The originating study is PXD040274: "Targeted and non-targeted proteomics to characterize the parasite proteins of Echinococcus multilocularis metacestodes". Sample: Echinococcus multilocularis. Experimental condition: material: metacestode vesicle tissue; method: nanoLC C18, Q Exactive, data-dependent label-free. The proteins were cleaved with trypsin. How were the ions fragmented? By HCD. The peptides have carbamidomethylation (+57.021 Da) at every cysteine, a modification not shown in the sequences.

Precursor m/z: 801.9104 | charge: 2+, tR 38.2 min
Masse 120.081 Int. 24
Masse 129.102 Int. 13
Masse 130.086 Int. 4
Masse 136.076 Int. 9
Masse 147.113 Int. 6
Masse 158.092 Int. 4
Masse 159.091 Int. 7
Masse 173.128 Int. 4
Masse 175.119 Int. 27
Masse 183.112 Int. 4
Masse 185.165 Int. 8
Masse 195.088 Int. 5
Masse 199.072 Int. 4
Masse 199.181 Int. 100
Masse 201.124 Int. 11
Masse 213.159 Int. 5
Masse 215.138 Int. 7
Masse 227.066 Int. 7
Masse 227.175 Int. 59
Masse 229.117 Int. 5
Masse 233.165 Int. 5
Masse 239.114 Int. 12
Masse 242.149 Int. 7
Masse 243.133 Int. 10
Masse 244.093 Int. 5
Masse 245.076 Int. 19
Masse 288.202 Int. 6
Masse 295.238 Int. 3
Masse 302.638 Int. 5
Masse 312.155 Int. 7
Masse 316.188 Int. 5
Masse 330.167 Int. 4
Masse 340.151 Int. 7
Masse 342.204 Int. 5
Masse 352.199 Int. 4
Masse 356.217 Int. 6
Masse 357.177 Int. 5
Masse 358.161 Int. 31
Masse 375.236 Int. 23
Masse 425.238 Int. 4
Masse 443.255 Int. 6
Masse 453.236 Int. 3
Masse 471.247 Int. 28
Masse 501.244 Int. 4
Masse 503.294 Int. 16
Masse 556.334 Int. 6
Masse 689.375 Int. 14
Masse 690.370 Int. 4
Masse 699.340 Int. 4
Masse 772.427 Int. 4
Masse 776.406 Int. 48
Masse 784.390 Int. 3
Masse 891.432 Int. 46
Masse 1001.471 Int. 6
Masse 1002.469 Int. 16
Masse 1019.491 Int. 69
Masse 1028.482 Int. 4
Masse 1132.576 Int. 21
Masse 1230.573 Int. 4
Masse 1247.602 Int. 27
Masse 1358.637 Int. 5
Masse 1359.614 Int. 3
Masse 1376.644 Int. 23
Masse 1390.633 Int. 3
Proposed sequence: LLEDIQDSWQSLR - secure, 99%
PTMs: none | Elemental formula: C70H111N19O24 | Precursor mass error: +0.8 ppm | Matched intensity: 81% | Backbone bonds with an ion: 11 of 12 | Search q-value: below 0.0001 | Protein match: Alpha-galactosidase (EmuJ_000340400, A0A068XVE2) | Protein's organism: Echinococcus multilocularis | Neutral mass: 1601.806 Da
Peaks accounted for: y1-NH3 = 158.092; Imm-W = 159.091; SL-CO internal = 173.128; y1 = 175.119; SL-H2O internal = 183.112; a2 = 199.181; SL internal = 201.124; LE-CO internal = 215.138; ED-H2O internal = 227.066; b2 = 227.175; DI internal = 229.117; IQ internal = 242.149; LE internal = 243.133; QD internal = 244.093; ED internal = 245.076; y2 = 288.202; LED-H2O internal = 340.151; b3 = 356.217; DIQ internal = 357.177; LED internal = 358.161; y3 = 375.236; b4-H2O = 453.236; b4 = 471.247; y8-H2O 2+ = 501.244; y4 = 503.294; y5 = 689.375; y6 = 776.406; y7 = 891.432; y8-H2O = 1001.471; y8-NH3 = 1002.469; y8 = 1019.491; y9 = 1132.576; y10-NH3 = 1230.573; y10 = 1247.602; y11-H2O = 1358.637; y11-NH3 = 1359.614; y11 = 1376.644